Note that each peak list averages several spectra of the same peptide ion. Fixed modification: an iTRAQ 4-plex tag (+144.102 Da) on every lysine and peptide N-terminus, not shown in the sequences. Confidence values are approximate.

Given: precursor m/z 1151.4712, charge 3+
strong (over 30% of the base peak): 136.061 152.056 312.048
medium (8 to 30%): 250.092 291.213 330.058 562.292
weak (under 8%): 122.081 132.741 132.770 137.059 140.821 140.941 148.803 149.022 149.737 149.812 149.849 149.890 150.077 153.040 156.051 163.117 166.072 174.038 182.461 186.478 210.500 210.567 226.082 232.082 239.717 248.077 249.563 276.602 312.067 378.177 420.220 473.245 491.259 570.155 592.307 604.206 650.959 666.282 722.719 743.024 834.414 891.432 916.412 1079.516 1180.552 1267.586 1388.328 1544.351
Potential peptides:
1) STSAAS(+79.97)TSDEISGSEGPS(+79.97)TESTSTGNQGEDK: 10%
2) STSAAS(+79.97)TSDEISGS(+79.97)EGPSTESTSTGNQGEDK: 10%
3) STSAASTS(+79.97)DEISGSEGPS(+79.97)TESTSTGNQGEDK: 5%
4) STSAAS(+79.97)TS(+79.97)DEISGSEGPSTESTSTGNQGEDK: 5%
Labelled peaks (best match):
  291.21 y1
  420.22 b3
  473.25 b4-18
  491.26 b4
  562.29 b5
  592.31 y4
  834.41 y6
  891.43 y7
  1079.52 y9
  1180.55 y10
  1267.59 y11

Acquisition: Origin (species): Plasmodium falciparum. The fragments were produced by HCD.